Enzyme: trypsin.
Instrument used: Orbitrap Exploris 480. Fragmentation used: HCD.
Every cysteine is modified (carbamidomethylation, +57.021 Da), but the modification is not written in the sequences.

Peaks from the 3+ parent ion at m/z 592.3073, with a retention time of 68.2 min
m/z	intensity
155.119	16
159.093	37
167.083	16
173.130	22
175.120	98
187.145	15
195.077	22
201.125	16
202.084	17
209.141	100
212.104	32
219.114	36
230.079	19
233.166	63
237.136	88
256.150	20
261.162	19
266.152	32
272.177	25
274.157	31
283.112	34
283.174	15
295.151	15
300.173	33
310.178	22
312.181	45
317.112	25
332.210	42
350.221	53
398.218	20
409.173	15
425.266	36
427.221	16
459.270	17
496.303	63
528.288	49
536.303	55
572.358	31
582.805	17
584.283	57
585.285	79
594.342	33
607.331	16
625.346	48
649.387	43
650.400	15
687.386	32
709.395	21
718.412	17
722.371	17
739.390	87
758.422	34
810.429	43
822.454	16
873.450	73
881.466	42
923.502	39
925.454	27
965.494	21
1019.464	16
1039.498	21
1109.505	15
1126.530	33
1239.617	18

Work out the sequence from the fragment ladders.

At charge 3+, a precursor m/z of 592.3073 gives a neutral mass of 1773.900 Da.

The y-ion series, read from the C-terminus, with a start of 19.018 (water plus a proton):
y1 175.120: +156.102 = R
y2 312.181: +137.061 = H
y3 425.266: +113.085 = L/I
y4 496.303: +71.037 = A
y5 625.346: +129.043 = E
y6 739.390: +114.044 = N
y7 810.429: +71.039 = A
y8 925.454: +115.025 = D
y9 1039.498: +114.044 = N
y10 1126.530: +87.032 = S
y11 1239.617: +113.087 = L/I
MH+ - last y ion: 535.29 = a stretch of undetermined residues

b-ion series, N-terminus onward, starting at 1.007 (a proton):
b2 237.136: +236.129 = a gap, perhaps H + V
b3 350.221: +113.085 = L/I
b4 536.303: +186.082 = W
b5 649.387: +113.084 = L/I
b 965.494: +316.107 = a stretch of undetermined residues

Result: [236.129]LWLSNDANEALHR, incomplete where a mass is shown. I and L are not distinguished.

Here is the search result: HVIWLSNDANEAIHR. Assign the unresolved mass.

236.129: HV, 236.127 by calculation
Calculated mass 1773.891 Da; observed 1773.900 Da.

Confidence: confident
Assignments: immonium W 159.09 | int. LS-CO 173.13 | y1 175.12 | int. LS 201.13 | int. SN 202.08 | a2 209.14 | int. ND 230.08 | b2 237.14 | int. IW-CO 272.18 | y2-NH3 295.15 | int. IW 300.17 | y2 312.18 | int. SND 317.11 | b3-H2O 332.21 | b3 350.22 | y3 425.27 | y4 496.30 | b4 536.30 | y5-H2O 607.33 | y5 625.35 | b5 649.39 | b6-H2O 718.41 | y6 739.39 | y7 810.43 | y8 925.45 | b8 965.49 | y9 1039.50 | y10-NH3 1109.51 | y10 1126.53 | y11 1239.62